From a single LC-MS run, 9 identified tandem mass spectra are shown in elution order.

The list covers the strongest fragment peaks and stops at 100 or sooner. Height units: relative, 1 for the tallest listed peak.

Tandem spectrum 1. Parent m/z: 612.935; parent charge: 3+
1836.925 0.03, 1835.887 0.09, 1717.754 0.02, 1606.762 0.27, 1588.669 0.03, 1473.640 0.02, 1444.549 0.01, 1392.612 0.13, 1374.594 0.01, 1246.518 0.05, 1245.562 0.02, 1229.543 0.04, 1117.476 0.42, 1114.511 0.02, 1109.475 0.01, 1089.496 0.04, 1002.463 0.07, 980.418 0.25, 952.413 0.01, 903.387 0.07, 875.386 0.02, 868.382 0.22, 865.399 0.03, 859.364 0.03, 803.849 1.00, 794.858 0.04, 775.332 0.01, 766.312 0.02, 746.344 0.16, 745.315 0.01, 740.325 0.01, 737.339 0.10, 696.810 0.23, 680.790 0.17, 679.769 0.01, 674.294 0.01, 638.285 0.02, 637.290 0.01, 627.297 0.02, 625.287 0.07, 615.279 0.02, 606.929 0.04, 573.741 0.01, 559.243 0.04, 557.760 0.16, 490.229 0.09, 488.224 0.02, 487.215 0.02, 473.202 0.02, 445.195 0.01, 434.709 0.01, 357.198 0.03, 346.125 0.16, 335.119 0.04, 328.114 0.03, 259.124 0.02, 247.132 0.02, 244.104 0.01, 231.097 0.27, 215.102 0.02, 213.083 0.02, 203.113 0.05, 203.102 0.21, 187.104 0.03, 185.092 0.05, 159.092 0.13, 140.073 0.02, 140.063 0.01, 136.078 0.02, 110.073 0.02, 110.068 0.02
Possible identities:
- TEDVYDCRVEHWGLD - very high, 99%
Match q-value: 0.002 | Protein's organism: Homo sapiens
Ion assignments:
110.073  H immonium
136.078  Y immonium
159.092  W immonium
203.102  a2
213.083  b2-H2O
215.102  int DV
231.097  b2
247.132  y2
328.114  b3-H2O
346.125  b3
357.198  int WGL
445.195  b4
488.224  int CRVE
490.229  y4
557.760  y9++
606.929  prec-H2O+++
615.279  y10++
627.297  y5
674.294  b11++
696.810  y11++
737.339  y12-H2O++
746.344  y12++
794.858  y13-H2O++
803.849  y13++
859.364  y14-H2O++
868.382  y14++
1114.511  y9
1229.543  y10
1374.594  y11-H2O
1392.612  y11
1473.640  y12-H2O
1588.669  y13-H2O
1717.754  y14-H2O

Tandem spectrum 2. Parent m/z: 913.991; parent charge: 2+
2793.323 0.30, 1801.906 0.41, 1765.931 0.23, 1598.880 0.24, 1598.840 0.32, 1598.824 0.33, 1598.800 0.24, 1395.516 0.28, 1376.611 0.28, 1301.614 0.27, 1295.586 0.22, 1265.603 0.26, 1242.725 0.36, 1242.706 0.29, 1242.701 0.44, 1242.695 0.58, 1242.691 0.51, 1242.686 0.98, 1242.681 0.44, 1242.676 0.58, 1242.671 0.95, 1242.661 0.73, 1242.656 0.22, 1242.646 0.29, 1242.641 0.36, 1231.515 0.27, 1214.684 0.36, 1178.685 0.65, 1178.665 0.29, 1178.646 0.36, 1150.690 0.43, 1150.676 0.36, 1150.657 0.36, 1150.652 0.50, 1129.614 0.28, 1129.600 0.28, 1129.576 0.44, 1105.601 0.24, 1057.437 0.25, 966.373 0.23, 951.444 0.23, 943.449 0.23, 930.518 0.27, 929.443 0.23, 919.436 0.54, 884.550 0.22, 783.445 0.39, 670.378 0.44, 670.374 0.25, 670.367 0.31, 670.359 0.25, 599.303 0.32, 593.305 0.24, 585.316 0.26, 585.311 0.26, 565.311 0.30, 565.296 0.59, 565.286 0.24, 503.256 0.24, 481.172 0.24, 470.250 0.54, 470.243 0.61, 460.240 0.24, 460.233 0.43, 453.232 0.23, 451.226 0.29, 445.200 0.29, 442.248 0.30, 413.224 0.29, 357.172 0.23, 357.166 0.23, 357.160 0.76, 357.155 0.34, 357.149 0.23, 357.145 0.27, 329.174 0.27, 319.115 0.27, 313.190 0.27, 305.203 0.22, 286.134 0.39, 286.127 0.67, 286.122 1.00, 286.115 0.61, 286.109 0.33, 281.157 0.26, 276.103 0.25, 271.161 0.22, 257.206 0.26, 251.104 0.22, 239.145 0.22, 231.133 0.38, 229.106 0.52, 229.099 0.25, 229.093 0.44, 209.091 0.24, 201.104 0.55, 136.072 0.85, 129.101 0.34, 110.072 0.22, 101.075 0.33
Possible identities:
- RMATPLLM(+15.99)QALPMGALP - high, 90%
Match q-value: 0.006 | Protein's organism: Homo sapiens
Ion assignments:
460.233  b4
565.296  b10++
585.311  y6
670.367  b6
783.445  b7
1129.576  b10
1178.665  b11-CH4SO
1214.684  a11
1242.671  b11
1598.824  b15

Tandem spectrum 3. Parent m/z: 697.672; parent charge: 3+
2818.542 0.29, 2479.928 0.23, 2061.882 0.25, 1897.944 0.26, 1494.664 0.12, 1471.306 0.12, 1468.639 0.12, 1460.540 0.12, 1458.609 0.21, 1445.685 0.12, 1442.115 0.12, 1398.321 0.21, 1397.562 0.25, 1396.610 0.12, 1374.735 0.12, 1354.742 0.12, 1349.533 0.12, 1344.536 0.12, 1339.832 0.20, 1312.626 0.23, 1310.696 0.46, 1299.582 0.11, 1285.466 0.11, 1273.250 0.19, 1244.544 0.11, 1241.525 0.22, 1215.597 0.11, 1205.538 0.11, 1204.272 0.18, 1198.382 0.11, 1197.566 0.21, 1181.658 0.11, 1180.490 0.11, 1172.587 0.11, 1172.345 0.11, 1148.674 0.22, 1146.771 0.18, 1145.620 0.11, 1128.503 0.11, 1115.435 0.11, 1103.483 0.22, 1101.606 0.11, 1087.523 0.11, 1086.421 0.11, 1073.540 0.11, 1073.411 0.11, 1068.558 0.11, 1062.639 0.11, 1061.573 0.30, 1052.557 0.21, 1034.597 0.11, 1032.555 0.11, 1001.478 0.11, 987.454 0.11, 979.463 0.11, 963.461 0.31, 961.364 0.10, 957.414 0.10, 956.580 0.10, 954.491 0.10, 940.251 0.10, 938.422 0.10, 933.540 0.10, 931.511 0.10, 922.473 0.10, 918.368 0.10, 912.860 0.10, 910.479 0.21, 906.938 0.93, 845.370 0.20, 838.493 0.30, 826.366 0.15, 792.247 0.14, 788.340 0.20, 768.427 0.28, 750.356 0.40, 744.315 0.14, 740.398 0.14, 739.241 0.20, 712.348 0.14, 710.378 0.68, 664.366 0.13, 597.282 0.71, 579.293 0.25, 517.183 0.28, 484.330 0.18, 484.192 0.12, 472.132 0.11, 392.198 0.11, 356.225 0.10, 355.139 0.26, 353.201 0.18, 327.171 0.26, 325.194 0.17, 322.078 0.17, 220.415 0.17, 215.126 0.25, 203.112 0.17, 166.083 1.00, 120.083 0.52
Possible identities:
- LPEQEIKTLEEDEEELF - very high, 99%
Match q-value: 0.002 | Protein's organism: Homo sapiens
Ion assignments:
120.083  F immonium
166.083  y1
579.293  b5-H2O
597.282  b5
710.378  b6
838.493  b7
906.938  b15++
922.473  b8-NH3
954.491  b16-H2O++
963.461  b16++
1034.597  b9-H2O
1052.557  b9
1181.658  b10
1310.696  b11
1494.664  y12

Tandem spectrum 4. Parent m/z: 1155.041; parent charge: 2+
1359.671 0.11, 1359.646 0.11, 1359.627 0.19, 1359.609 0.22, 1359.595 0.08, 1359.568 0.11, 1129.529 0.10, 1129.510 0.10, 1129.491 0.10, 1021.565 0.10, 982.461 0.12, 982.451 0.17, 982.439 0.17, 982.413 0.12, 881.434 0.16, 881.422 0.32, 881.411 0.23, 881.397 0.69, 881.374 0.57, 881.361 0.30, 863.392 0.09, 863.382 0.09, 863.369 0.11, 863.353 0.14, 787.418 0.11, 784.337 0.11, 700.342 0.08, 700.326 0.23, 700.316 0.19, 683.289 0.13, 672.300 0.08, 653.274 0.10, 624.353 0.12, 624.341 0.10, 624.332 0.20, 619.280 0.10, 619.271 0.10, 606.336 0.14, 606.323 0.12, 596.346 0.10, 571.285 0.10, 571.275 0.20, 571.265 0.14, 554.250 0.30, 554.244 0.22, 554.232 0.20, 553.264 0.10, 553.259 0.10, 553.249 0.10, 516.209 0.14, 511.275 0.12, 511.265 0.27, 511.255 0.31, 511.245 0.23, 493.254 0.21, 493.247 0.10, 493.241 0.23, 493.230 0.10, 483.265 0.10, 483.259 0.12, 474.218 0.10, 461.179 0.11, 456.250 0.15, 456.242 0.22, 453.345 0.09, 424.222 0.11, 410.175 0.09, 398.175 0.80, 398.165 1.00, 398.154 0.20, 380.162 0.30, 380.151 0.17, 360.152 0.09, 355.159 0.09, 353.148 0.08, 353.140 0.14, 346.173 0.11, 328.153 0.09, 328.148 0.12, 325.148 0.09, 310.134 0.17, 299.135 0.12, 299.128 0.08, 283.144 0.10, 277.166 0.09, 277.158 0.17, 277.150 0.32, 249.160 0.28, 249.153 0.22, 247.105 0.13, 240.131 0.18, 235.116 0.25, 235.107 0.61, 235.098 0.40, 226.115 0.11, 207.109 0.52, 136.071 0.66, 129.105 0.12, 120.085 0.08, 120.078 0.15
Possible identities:
- SFYLLYYTEFTPTEKDEY - very high, 99%
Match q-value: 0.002 | Protein's organism: Homo sapiens
Ion assignments:
120.078  F immonium
207.109  a2
235.107  b2
328.153  int PTE
346.173  int FTP
380.162  b3-H2O
398.175  b3
424.222  int FYL
456.250  int PTEK
474.218  int TEKD
483.259  a4
493.247  b4-H2O
511.255  b4
554.244  y4
571.275  int PTEKD
596.346  a5
606.323  b5-H2O
624.341  b5
683.289  y5
700.316  int PTEKDE
784.337  y6
863.382  y7-H2O
881.397  y7
982.439  y8
1129.510  y9
1359.595  y11

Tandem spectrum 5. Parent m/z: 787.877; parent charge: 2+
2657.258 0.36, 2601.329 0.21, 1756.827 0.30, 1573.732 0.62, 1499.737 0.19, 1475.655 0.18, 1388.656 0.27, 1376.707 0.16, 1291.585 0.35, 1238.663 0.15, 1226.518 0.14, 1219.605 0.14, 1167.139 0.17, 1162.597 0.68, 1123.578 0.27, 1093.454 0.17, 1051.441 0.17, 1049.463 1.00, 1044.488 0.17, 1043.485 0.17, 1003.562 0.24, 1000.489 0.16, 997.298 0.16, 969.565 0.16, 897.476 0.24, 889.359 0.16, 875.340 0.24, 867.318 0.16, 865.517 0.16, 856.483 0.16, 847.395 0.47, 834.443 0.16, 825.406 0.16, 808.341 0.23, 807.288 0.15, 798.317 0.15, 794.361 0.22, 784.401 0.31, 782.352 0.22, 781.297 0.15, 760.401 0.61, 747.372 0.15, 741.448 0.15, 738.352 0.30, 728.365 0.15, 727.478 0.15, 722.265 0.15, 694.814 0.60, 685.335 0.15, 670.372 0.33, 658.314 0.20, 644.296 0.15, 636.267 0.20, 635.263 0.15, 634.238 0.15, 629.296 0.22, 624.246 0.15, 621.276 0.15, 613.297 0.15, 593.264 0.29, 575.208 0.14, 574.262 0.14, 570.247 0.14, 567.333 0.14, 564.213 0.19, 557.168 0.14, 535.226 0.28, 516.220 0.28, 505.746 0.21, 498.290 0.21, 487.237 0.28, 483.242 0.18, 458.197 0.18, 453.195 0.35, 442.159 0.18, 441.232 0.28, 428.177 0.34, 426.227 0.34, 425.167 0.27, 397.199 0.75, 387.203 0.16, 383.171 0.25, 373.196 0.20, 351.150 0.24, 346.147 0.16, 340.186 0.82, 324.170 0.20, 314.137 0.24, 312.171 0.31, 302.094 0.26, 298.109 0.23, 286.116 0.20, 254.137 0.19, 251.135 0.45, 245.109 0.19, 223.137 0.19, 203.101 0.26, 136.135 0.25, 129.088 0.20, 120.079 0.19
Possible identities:
- VSPELVCSMLHLCSG - very high, 99%
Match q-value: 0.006 | Protein's organism: Homo sapiens
Ion assignments:
516.220  y5
629.296  y6
694.814  y13++
728.365  b7
738.352  y14++
847.395  y8
1049.463  y10
1291.585  y12
1388.656  y13
1475.655  y14
1499.737  b14

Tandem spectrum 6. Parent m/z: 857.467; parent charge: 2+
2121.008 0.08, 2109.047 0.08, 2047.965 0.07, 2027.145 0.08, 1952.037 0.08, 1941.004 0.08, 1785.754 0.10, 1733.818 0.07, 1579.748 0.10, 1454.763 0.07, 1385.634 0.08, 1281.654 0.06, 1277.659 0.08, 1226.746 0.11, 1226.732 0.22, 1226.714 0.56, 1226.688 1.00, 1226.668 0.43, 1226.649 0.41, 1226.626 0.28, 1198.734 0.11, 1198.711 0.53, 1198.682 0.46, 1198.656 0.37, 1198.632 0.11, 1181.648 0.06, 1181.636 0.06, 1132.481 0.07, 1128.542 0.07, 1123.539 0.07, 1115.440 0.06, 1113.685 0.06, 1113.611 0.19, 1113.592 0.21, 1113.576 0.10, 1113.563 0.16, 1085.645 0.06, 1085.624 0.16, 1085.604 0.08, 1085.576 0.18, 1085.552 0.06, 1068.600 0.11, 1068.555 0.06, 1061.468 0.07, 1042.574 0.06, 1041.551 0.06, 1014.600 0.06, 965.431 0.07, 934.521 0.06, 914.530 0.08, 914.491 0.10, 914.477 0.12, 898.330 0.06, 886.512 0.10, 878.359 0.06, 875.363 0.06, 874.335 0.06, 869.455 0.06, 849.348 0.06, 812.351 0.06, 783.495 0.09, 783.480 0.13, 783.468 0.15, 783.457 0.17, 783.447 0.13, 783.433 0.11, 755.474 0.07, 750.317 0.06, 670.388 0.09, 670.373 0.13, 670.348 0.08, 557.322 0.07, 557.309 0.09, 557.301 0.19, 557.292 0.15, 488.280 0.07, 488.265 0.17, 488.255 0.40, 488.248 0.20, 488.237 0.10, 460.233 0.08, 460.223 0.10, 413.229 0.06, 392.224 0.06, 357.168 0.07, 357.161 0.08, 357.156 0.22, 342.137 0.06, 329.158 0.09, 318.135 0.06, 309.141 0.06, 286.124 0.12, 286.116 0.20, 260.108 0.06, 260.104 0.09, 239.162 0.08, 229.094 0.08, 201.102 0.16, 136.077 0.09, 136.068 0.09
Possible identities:
- RMATPLLMQALPMGAL - very high, 99%
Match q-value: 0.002 | Protein's organism: Homo sapiens
Ion assignments:
460.233  b4
488.255  y5
557.292  b5
557.301  b10++
670.373  b6
783.457  b7
886.512  a8
914.491  b8
1042.574  b9
1085.604  a10
1113.592  b10
1198.682  a11
1226.668  b11
1454.763  b13

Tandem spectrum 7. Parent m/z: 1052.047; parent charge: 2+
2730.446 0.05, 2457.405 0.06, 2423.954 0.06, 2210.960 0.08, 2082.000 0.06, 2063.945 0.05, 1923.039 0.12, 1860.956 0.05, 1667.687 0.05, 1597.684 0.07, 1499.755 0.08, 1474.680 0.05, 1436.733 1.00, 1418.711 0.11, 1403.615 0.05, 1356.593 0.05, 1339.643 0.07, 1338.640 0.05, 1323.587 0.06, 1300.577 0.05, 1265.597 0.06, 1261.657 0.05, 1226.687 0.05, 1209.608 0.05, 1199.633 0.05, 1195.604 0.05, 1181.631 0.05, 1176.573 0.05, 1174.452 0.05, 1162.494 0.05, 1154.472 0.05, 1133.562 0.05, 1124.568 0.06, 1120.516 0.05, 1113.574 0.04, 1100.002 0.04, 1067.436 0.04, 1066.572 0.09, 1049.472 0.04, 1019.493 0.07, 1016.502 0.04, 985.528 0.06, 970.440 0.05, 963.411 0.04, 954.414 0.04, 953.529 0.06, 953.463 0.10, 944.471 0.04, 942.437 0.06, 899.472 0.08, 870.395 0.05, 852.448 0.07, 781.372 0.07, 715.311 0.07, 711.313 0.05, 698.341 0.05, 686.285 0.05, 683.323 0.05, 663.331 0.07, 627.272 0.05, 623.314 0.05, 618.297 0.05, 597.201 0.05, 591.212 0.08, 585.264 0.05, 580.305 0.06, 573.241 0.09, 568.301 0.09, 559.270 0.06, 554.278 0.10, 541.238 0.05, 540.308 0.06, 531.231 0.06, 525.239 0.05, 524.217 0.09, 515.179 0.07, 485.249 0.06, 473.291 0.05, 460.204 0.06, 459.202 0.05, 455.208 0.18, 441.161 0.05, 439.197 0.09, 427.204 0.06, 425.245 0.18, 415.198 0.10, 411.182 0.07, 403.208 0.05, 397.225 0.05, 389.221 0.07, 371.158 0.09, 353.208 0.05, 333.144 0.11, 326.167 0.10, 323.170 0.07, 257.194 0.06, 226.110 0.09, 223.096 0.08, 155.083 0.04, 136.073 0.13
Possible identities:
- VPDLELPSWLTTGNYRIE - high, 90%
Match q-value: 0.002 | Protein's organism: Homo sapiens
Ion assignments:
136.073  Y immonium
326.167  int PDL
425.245  b4
455.208  int PDLE
554.278  b5
568.301  int PDLEL
580.305  y4
618.297  y10-NH3++
852.448  y7
953.463  y8
1019.493  b9-H2O
1066.572  y9
1339.643  y11
1418.711  y12-H2O
1436.733  y12

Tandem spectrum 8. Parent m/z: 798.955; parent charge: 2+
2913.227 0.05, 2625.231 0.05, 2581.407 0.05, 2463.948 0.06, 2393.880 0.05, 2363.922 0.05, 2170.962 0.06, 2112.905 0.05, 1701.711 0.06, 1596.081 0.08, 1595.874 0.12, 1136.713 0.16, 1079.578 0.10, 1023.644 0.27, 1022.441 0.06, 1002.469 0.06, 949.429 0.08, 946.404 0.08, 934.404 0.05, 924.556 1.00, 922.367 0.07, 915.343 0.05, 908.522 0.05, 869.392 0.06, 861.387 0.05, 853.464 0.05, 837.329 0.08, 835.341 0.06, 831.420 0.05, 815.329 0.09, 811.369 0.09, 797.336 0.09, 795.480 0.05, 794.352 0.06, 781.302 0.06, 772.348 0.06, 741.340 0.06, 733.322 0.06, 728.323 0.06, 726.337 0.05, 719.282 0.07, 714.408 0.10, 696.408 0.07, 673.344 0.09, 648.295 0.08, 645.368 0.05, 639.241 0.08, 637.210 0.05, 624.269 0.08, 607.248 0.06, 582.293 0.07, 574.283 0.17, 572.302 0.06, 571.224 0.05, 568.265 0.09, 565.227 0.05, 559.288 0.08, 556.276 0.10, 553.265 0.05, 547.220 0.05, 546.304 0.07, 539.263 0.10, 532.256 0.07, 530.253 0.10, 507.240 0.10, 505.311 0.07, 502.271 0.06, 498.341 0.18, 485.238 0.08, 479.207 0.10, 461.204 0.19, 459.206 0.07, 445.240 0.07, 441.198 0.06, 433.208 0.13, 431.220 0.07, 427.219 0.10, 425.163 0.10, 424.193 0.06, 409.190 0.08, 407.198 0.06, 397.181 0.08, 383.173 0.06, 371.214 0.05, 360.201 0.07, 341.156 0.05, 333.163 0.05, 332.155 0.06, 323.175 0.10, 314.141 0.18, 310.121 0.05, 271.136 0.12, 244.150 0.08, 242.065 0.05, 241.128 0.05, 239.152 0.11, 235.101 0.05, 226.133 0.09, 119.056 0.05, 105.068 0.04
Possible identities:
- TPDFIVPLTDLRIP - high, 90%
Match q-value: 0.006 | Protein's organism: Homo sapiens
Ion assignments:
314.141  b3
427.219  int PLTD
433.208  a4
461.204  b4
498.341  y4
556.276  b5-H2O
572.302  int PDFIV
574.283  b5
645.368  a6
673.344  b6
696.408  y6-H2O
714.408  y6
924.556  y8
1023.644  y9
1136.713  y10

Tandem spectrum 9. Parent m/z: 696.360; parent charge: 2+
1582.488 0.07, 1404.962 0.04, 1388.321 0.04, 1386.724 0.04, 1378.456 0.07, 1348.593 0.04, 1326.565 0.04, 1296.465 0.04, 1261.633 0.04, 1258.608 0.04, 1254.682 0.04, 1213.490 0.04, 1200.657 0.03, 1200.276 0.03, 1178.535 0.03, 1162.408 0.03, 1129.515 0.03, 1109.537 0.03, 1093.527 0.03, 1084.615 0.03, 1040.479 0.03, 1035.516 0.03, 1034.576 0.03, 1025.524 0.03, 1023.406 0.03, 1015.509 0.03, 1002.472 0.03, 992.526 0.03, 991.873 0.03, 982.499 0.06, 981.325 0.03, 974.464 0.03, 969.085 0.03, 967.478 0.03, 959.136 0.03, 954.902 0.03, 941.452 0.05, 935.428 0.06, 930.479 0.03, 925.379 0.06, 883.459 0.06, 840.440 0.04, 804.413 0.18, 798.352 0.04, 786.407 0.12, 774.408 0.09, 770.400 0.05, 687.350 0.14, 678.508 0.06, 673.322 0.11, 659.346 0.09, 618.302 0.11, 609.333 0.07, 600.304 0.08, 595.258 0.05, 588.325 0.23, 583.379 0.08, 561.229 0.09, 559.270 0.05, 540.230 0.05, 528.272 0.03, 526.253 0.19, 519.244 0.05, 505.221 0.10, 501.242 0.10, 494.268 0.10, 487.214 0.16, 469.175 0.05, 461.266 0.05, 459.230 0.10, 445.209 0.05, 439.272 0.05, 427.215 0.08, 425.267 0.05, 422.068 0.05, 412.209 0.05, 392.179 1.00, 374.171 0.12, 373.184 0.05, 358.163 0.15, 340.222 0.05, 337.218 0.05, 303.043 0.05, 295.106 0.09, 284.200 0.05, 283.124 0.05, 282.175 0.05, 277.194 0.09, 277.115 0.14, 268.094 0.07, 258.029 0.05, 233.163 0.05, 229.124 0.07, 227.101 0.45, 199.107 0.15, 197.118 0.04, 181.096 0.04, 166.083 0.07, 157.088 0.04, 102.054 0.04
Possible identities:
- EVEFISVPVPEF - very high, 99%
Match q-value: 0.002 | Protein's organism: Homo sapiens
Ion assignments:
102.054  a1
166.083  y1
229.124  b2
277.115  y2-H2O
358.163  b3
374.171  y3-H2O
392.179  y3
487.214  b4-H2O
505.221  b4
588.325  y5
600.304  b5-H2O
618.302  b5
687.350  y6
774.408  y7
786.407  b7-H2O
804.413  b7
883.459  b8-H2O
982.499  b9-H2O
1034.576  y9

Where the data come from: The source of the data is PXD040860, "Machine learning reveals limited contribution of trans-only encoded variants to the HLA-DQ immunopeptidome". The biological source of the sample is Homo sapiens. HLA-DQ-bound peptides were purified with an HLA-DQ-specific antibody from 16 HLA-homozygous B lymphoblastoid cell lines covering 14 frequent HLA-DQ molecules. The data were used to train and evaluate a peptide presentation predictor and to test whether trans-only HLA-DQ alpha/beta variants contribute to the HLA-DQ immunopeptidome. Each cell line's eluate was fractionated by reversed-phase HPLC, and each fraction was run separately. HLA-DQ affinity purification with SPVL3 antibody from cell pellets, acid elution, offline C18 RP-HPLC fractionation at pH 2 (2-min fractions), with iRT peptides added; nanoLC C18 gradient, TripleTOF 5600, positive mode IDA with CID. Experimental condition: run type: fraction series; strain: IHW09093; material: HLA-homozygous B lymphoblastoid cells; medium: RPMI with 15% fetal bovine serum and sodium pyruvate; extract: HLA-DQ-bound peptides (SPVL3 antibody affinity eluate); fraction: RP-HPLC fraction 27. The workflow contained no protease digestion step. Instrument used: TripleTOF 5600.